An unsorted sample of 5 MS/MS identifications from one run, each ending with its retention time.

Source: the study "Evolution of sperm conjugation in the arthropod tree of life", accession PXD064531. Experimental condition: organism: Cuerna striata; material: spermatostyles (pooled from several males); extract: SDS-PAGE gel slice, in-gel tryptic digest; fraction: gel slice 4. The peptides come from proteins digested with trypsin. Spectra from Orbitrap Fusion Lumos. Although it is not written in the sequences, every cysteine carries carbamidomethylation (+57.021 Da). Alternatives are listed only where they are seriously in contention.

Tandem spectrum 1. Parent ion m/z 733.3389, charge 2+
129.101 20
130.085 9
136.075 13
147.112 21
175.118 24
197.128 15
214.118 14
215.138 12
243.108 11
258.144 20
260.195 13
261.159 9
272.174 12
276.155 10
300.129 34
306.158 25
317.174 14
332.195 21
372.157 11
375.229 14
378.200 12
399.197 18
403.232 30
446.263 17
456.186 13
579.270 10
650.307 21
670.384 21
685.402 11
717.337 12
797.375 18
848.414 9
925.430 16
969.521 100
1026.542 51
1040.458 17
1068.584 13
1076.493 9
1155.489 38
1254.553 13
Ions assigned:
y1 +K: 147.112
y2 +E: 276.155
y3 +V: 375.229
y4 +A: 446.263
y7 +CLE: 848.414
y9 +NN: 1076.493
y1-H2O: 129.101
y1-NH3: 130.085
y2-H2O: 258.144
y6-H2O: 670.384
b3-H2O: 372.157
a2: 215.138
Peptide call: ELM[+15.9949]NNCLEAVEK, probability 99%
RT (min): 54.5

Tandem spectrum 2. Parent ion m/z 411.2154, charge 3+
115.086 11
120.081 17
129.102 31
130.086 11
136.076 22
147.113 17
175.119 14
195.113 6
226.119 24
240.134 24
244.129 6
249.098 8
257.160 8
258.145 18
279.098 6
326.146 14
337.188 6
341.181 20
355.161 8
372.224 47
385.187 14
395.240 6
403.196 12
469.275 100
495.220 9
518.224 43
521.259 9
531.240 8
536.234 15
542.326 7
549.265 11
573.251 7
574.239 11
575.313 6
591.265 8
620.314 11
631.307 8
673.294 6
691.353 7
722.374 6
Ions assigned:
y1 +K: 147.113
y3 +PQ: 372.224
y4 +P: 469.275
b2 +EK: 258.145
b4 +YD: 536.234
y1-H2O: 129.102
y1-NH3: 130.086
y2-H2O: 257.160
b2-H2O: 240.134
b3-H2O: 403.196
b4-H2O: 518.224
b5-H2O: 631.307
int PP: 195.113
int PQ: 226.119
int YD: 279.098
imm. Y: 136.076
Peptide call: EKYDLNPPQK, probability 99%
RT (min): 38.6

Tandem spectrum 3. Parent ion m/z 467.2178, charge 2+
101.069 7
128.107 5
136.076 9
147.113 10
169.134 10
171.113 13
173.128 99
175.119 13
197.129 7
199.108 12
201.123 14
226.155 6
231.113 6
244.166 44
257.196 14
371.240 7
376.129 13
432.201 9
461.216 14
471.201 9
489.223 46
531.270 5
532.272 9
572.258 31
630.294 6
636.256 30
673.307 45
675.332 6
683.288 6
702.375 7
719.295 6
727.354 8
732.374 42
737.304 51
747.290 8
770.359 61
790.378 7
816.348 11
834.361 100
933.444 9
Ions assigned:
y1 +R: 175.119
y3 +PC: 432.201
y4 +G: 489.223
y5 +M[+15.9949]: 636.256
y6 +T: 737.304
y7 +P: 834.361
b2 +VP: 197.129
y5-CH4SO: 572.258
y6-CH4SO: 673.307
y6-H2O: 719.295
y7-CH4SO: 770.359
y7-H2O: 816.348
a2: 169.134
Peptide call: VPTM[+15.9949]GPCR, probability 99%
RT (min): 39.5

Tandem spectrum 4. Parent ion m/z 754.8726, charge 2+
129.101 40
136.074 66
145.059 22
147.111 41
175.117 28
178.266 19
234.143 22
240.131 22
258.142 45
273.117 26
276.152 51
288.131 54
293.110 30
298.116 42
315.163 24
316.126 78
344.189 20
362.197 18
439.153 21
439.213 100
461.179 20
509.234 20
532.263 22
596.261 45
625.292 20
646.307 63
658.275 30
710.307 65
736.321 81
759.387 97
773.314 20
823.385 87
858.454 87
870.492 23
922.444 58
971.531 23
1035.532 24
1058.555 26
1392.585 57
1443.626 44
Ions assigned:
y1 +K: 147.111
y2 +S: 234.143
y3 +Q: 362.197
y4 +M[+15.9949]: 509.234
y5 +S: 596.261
y6 +N: 710.307
y7 +I: 823.385
y9 +LV: 1035.532
b2 +SG: 145.059
b3 +Q: 273.117
y1-H2O: 129.101
y3-H2O: 344.189
y5-CH4SO: 532.263
y6-CH4SO: 646.307
y7-CH4SO: 759.387
y8-CH4SO: 858.454
int NSL: 315.163
Peptide call: SGQNSLVINSM[+15.9949]QSK, probability 99%
RT (min): 42.9

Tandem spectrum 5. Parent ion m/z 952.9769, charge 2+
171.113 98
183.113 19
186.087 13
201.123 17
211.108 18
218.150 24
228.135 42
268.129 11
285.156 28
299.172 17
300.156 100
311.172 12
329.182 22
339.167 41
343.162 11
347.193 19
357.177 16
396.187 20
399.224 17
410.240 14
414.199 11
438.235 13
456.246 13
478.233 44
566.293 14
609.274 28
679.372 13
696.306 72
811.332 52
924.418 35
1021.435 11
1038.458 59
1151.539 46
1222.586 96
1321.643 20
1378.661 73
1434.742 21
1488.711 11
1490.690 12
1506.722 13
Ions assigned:
y2 +AK: 218.150
y3 +E: 347.193
y4 +M: 478.233
y5 +M: 609.274
y6 +S: 696.306
y7 +D: 811.332
y8 +L: 924.418
y9 +N: 1038.458
y10 +L: 1151.539
y11 +A: 1222.586
y12 +V: 1321.643
y13 +G: 1378.661
y14 +Q: 1506.722
b2 +GI: 171.113
b3 +E: 300.156
b4 +V: 399.224
y2-NH3: 201.123
y3-H2O: 329.182
y9-NH3: 1021.435
y14-H2O: 1488.711
b6-H2O: 566.293
int QG: 186.087
int VQ: 228.135
int VQG: 285.156
int ALN: 299.172
int EVQ-H2O: 339.167
int NLD: 343.162
int EVQ: 357.177
int EVQG: 414.199
int LNLD: 456.246
Peptide call: GIEVQGVALNLDSMMEAK, probability 99%
RT (min): 100.4